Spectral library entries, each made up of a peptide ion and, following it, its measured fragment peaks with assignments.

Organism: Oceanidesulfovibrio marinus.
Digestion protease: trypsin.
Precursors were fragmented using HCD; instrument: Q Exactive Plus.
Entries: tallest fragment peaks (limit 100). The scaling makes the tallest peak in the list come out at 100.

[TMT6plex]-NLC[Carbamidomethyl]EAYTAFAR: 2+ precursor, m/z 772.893
101.071,8%
102.055,8% [imm(E)]
110.071,17%
112.087,7% [imm(R-NH3)]
115.087,10%
120.081,30% [imm(F)]
133.061,13%
136.076,43% [imm(Y)]
158.092,12% [y1-NH3]
171.112,7%
175.119,89% [y1]
176.160,11%
187.071,7%
193.216,7%
193.228,7%
193.341,6%
193.352,6%
219.113,6%
226.118,37%
229.118,7%
229.129,15% [y2-NH3]
230.170,100% [whole tag]
239.094,9%
242.150,8%
243.145,14%
246.156,8% [y2]
247.108,6%
247.196,7%
248.180,37%
257.124,7%
316.218,10% [a1]
343.253,7%
344.213,47% [b1]
345.196,19%
345.221,7%
354.176,60%
356.191,8%
359.212,12%
376.197,14% [y3-NH3]
376.275,29%
394.208,6%
409.206,11%
411.235,6%
424.215,7%
429.302,13% [a2]
457.296,23% [b2]
467.260,14%
468.780,8%
477.322,7%
487.747,6%
490.739,8%
522.269,10%
531.261,8%
532.258,23%
541.263,12%
548.361,12%
567.777,10%
579.337,8%
582.287,10%
587.324,15%
594.321,6%
599.314,23% [b3-H2O]
607.299,10%
617.325,11% [b3]
644.407,7%
650.334,12%
678.329,33%
701.437,6%
720.382,10%
727.886,6%
728.373,6% [y6]
740.438,47%
745.446,14%
746.370,24% [b4]
749.402,20%
750.875,14%
763.882,16% [precursor-H2O^2+]
764.374,40% [precursor-NH3^2+]
767.396,10%
777.397,72%
799.409,20% [y7]
817.407,25% [b5]
874.448,7%
917.490,10%
928.454,10% [y8]
945.486,48%
980.473,16% [b6]
1005.550,12%
1043.495,7%
1051.570,6%
1081.517,12% [b7]
1088.480,17% [y9]
1134.542,8% [b8-H2O]
1152.559,14% [b8]
1201.567,15% [y10]
1299.627,8% [b9]
1315.607,12%
1370.643,8%
1386.641,25%
1387.642,40%
P(correct): 99%

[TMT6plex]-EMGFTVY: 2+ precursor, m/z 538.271
102.055,1% [imm(E)]
104.053,3% [imm(M)]
110.071,2%
119.049,1%
120.081,26% [imm(F)]
136.076,24% [imm(Y)]
149.045,22%
150.043,3%
151.042,6%
159.076,2%
159.092,2%
165.054,15%
167.055,35%
168.054,5%
169.052,9%
173.128,5%
175.037,3%
175.119,2%
176.046,7%
182.081,26% [y1]
201.123,3%
219.089,3%
221.084,4%
223.063,9%
223.081,2%
224.063,2%
225.042,2%
225.060,3%
229.118,3%
230.170,11% [whole tag]
231.112,3%
239.095,8%
240.095,3%
241.091,5%
246.073,1%
247.083,5%
248.180,3%
281.050,15%
281.149,5% [y2]
282.050,7%
283.047,16%
288.134,3%
294.145,2%
299.061,83%
301.059,100%
314.702,2%
315.094,3%
316.104,8%
318.111,1%
334.115,1%
341.017,1%
343.014,2%
343.254,3%
344.975,6%
346.973,14%
359.028,7%
359.212,5% [b1]
361.025,18%
375.196,2%
376.275,22%
386.132,2%
387.141,4%
389.193,7%
398.198,2%
401.744,2%
415.036,8%
415.741,5%
416.036,9%
417.034,49%
424.729,3%
435.045,2%
441.196,2%
458.285,3%
472.283,3%
473.330,2%
481.288,3%
487.307,2%
490.253,6% [b2]
504.334,4%
505.105,6%
523.343,17%
527.376,1%
547.274,15% [b3]
561.356,2%
636.427,2%
655.396,2%
666.347,6% [a4]
670.412,6%
694.342,16% [b4]
741.449,2%
751.371,5%
767.394,5% [a5]
777.379,22% [b5-H2O]
795.390,22% [b5]
814.489,1%
828.481,2%
830.475,2%
866.463,1% [a6]
876.447,2% [b6-H2O]
894.457,3% [b6]
P(correct): 98%

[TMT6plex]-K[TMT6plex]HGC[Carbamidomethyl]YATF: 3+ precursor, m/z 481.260
103.055,2%
110.060,3%
110.072,8% [imm(H)]
115.087,2%
120.081,100% [imm(F)]
133.043,2% [imm(C(cam))]
136.076,55% [imm(Y)]
145.097,3% [int AT-CO]
149.060,2%
155.082,2% [int AT-H2O]
155.126,2%
157.133,4%
159.133,3%
166.086,97% [y1]
173.092,6% [int AT]
175.119,7%
176.160,2%
192.102,3%
203.118,3%
205.064,2%
220.742,5%
221.128,6%
226.119,3%
230.170,13% [whole tag]
248.181,6%
249.123,10% [y2-H2O]
266.850,2%
267.134,39% [y2]
277.119,3%
280.220,3%
284.181,6%
294.217,3% [b1^2+]
296.123,3%
304.852,2%
305.186,29%
313.150,3%
314.517,25%
320.160,6% [y3-H2O]
329.204,6%
338.536,4%
348.750,6%
352.132,2%
352.212,2%
353.537,2%
358.228,3%
359.207,2%
359.540,43%
362.747,12% [b2^2+]
368.262,2%
368.872,7%
376.276,9%
391.257,13% [b3^2+]
399.771,2%
410.899,3%
411.233,3%
420.230,3%
425.768,18%
426.233,3%
449.257,3%
449.786,7%
456.775,2%
457.276,31%
459.922,4%
464.210,2%
470.772,7%
471.273,91% [b4^2+]
475.256,7% [precursor-H2O^3+]
475.591,7% [precursor-H2O^3+ M+1]
489.360,2%
493.303,3%
499.283,2%
505.317,2%
507.300,8%
521.292,4%
538.307,6%
538.807,79%
552.306,6%
552.805,85% [b5^2+]
561.318,3%
564.353,2%
565.666,2%
566.329,3%
574.326,39%
587.428,5% [b1]
587.820,4%
588.323,68% [b6^2+]
589.679,17%
611.277,5%
615.843,2%
616.341,2%
616.835,11%
618.404,2%
624.851,10%
629.340,2%
629.842,26% [b7-H2O^2+]
638.847,10% [b7^2+]
649.351,9%
804.450,2%
805.452,3%
1018.514,2%
P(correct): 99%

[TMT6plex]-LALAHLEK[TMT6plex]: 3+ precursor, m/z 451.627
110.010,1%
110.071,100% [imm(H)]
111.068,3%
120.081,8%
141.102,9%
169.097,18%
175.119,6%
183.149,8%
209.103,2%
211.144,9%
230.170,12% [whole tag]
233.128,7%
248.180,1%
256.144,3%
261.123,2%
273.211,1%
284.138,3%
286.170,2%
301.207,4%
304.165,1%
328.219,2%
332.160,4%
335.715,3%
336.216,3%
349.712,7%
350.214,13%
354.240,1%
368.238,5% [b5^2+]
371.734,1%
376.275,19% [y1]
378.234,3% [y4^2+]
385.230,1%
385.733,2%
386.234,2%
386.295,1% [a2]
394.728,15%
397.221,1%
414.244,2%
414.290,14% [b2]
414.744,3%
416.228,3%
433.296,1%
442.264,1%
474.280,2%
487.309,2% [y2-H2O]
505.317,17% [y2]
523.347,3%
524.347,4%
527.375,5% [b3]
533.365,3%
534.367,4%
554.306,1%
561.359,24%
562.362,29%
571.334,18%
580.365,13%
581.367,17%
598.359,1%
598.412,12% [b4]
618.401,8% [y3]
651.402,8%
652.404,12%
691.396,5%
734.398,5%
748.415,1%
P(correct): 98%